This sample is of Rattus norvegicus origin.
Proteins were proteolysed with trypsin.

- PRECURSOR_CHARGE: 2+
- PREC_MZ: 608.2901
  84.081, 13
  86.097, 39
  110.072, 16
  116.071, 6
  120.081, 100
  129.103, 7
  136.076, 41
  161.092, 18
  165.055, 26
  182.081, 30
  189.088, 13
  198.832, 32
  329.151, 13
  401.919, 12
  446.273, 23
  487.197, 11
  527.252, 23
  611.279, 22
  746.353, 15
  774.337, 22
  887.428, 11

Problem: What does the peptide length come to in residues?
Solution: Number of residues: 10.

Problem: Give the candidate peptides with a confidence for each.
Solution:
#1 TSVEGHYIFY - 0.99

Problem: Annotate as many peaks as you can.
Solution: 120.081 immonium F, 136.076 immonium Y, 86.097 immonium L/I, 182.081 y1, 774.337 b7, 611.279 b6, 161.092 a2, 110.072 immonium H, 746.353 a7, 329.151 y2, 189.088 b2, 887.428 b8, 487.197 EGHY internal

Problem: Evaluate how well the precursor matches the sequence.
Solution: We calculate m/z 608.2877, so the error is +4.0 ppm.

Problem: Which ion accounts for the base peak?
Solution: mz=120.081; ion=immonium F; description=the immonium ion of phenylalanine